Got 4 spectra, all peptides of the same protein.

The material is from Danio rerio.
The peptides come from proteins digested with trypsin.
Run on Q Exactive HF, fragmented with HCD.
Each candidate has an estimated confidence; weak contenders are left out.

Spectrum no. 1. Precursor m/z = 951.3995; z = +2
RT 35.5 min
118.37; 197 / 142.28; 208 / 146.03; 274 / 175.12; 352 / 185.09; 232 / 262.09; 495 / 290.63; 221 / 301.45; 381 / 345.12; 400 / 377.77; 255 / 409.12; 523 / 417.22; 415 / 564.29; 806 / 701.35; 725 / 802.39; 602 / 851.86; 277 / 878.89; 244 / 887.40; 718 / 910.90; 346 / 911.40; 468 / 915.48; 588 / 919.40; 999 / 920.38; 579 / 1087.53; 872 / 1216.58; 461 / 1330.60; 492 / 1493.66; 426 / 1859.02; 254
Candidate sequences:
#1 M[+15.9949]NM[+15.9949]YNEGDLTHFNQR (0.99)
What each peak is: y1 = 175.12 | b2 = 262.09 | b3-CH4SO = 345.12 | b3 = 409.12 | y3 = 417.22 | y4 = 564.29 | y5 = 701.35 | y6 = 802.39 | y7 = 915.48 | parent-CH4SO++ = 919.40 | y9 = 1087.53 | y10 = 1216.58 | y11 = 1330.60 | y12 = 1493.66

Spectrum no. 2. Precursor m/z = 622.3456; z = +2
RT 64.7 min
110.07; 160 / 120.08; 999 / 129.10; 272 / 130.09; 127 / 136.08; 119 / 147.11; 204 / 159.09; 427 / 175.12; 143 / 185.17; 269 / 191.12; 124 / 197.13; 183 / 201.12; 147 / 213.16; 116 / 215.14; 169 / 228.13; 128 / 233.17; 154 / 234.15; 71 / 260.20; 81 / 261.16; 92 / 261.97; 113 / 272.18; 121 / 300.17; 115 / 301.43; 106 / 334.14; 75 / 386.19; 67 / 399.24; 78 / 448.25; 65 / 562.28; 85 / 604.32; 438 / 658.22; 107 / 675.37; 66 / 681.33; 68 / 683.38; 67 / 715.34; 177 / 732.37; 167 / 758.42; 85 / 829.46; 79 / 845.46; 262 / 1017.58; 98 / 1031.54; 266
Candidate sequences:
#1 VLWIQPC[+57.0215]SLK (0.99)
What each peak is: y1-H2O = 129.10 | y1-NH3 = 130.09 | y1 = 147.11 | W immonium = 159.09 | a2 = 185.17 | b2 = 213.16 | y2 = 260.20 | b3 = 399.24 | y5 = 604.32 | y6-NH3 = 715.34 | y6 = 732.37 | y7 = 845.46 | y8 = 1031.54

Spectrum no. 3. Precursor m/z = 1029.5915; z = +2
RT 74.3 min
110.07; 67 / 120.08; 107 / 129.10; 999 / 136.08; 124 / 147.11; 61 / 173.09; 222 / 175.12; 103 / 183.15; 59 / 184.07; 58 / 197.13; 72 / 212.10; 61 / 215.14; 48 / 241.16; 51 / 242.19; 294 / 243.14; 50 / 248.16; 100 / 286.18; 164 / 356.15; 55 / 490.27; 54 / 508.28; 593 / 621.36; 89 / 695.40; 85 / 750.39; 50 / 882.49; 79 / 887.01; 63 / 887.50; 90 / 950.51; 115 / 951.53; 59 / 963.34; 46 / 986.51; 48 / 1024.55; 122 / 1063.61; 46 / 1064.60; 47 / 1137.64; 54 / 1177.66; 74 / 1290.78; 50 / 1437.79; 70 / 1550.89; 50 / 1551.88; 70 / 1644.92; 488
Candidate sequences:
#1 TALKPEEILLSIEIPYTK (0.99)
What each peak is: y1-H2O = 129.10 | Y immonium = 136.08 | y1 = 147.11 | b2 = 173.09 | EI-CO internal = 215.14 | LK internal = 242.19 | EI internal = 243.14 | y2 = 248.16 | b3 = 286.18 | PEE internal = 356.15 | y4-H2O = 490.27 | y4 = 508.28 | y5 = 621.36 | PEEILL internal = 695.40 | b8 = 882.49 | y15++ = 887.01 | y15++ isotope = 887.50 | y8 = 950.51 | y9 = 1063.61 | b12-H2O = 1290.78 | b14 = 1550.89 | y14 = 1644.92

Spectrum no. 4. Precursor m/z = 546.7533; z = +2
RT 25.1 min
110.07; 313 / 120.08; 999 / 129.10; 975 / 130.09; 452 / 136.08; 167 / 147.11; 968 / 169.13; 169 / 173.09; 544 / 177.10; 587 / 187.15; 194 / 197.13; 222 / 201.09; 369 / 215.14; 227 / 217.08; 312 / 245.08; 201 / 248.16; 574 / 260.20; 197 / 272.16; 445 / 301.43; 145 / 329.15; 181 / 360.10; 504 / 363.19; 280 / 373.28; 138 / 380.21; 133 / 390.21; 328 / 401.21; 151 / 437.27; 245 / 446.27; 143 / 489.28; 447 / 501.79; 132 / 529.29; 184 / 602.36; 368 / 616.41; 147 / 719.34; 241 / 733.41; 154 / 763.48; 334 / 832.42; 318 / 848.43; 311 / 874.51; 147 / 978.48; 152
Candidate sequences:
#1 DEDMLVTGGR (0.99)
What each peak is: a2 = 217.08 | b2 = 245.08 | b3 = 360.10 | y4 = 390.21 | y5 = 489.28 | y6 = 602.36 | y7 = 733.41 | y8 = 848.43

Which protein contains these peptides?
Xanthine dehydrogenase/oxidase (xdh, E7F022).

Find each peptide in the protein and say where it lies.
VLWIQPCSLK (251-260), TALKPEEILLSIEIPYTK (413-430), DEDMLVTGGR (852-861), MNMYNEGDLTHFNQR (966-980).

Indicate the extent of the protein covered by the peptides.
Sequence coverage is 4% (53 of 1351 residues).